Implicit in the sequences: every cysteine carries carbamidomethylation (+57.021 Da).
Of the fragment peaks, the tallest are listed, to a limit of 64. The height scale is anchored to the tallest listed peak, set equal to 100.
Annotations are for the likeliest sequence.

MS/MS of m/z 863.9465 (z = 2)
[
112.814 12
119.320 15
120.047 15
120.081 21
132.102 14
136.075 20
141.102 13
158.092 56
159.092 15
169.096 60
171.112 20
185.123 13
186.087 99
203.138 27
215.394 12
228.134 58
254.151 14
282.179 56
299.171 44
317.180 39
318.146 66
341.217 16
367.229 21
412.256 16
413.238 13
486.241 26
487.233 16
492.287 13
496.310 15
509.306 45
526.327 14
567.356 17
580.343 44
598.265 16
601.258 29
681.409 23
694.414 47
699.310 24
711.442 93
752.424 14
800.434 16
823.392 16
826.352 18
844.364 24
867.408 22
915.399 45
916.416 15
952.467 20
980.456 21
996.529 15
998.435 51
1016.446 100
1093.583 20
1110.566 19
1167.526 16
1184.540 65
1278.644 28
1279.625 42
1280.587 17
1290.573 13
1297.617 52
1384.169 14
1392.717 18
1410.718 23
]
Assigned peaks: y1 +L (132.102) | y2 +A (203.138) | y3 +N (317.180) | y7 (711.442) | b2 +LG (171.112) | b3 +M[Oxidation] (318.146) | b5 +PA (486.241) | b6 +D (601.258) | b8 +GW (844.364) | b9 +A (915.399) | b10 +T (1016.446) | b12 +PA (1184.540) | b13 +L (1297.617) | b14 +L (1410.718) | y3-H2O (299.171) | y4-H2O (412.256) | y4-NH3 (413.238) | y5-NH3 (526.327) | y7-NH3 (694.414) | b3-CH4SO (254.151) | b8-H2O (826.352) | b10-H2O (998.435) | b13-H2O (1279.625) | b14-H2O (1392.717) | internal-PA-CO (141.102) | internal-NA-CO (158.092) | internal-PA (169.096) | internal-NA (186.087) | internal-LN (228.134) | internal-PAL (282.179) | internal-LLN (341.217) | internal-PALLN (509.306) | internal-PALLNA (580.343) | immonium W (159.092)
Interpretation: LGM[Oxidation]PADGWATPALLNAL
Confidence: confident, 99%
Molecular formula: C78H123N19O23S | Cleavages seen: 12 of 16 | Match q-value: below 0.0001 | Order not fixed by the main ion series: L1-G2, P4-A5, G7-W8, P11-A12

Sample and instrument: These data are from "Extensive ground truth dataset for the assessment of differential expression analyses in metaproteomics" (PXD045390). Enzyme used for proteolysis: trypsin. These are HCD spectra acquired on Orbitrap Exploris 480.